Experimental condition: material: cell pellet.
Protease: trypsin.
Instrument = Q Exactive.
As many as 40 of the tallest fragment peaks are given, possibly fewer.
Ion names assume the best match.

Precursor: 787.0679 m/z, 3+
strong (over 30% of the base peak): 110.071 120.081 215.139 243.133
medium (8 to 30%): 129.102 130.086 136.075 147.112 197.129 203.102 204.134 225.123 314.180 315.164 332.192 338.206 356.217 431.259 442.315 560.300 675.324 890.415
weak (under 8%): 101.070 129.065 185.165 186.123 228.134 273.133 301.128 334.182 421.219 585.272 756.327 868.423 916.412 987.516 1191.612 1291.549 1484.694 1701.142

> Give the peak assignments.
147.11: y1 +K; 204.13: y2 +G; 332.19: y3 +Q; 431.26: y4 +V; 560.30: y5 +E; 675.32: y6 +D; 890.42: y8 +SQ; 1484.69: y13; 243.13: b2 +EL; 356.22: b3 +L; 129.10: y1-H2O; 130.09: y1-NH3; 186.12: y2-H2O; 314.18: y3-H2O; 315.16: y3-NH3; 225.12: b2-H2O; 338.21: b3-H2O; 1191.61: b11-H2O; 215.14: a2; 197.13: PV internal; 228.13: NL internal; 273.13: HY-CO internal; 301.13: HY internal; 421.22: SPVH internal; 101.07: Q immonium; 110.07: H immonium; 120.08: F immonium; 136.08: Y immonium

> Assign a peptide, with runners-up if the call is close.
ELLVSPVHYGNLFSQDEVQGK - 99%

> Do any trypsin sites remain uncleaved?
None.

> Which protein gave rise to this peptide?
DUF4241 domain-containing protein (HMPREF9195_01769, A0AA87TEB9, Treponema medium), residues 16 to 36.

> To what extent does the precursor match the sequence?
Expected m/z 787.0691; deviation -1.6 ppm.

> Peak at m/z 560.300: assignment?
The ion at m/z 560.300 is y5, corresponding to the last 5 residues (EVQGK), charge 1+.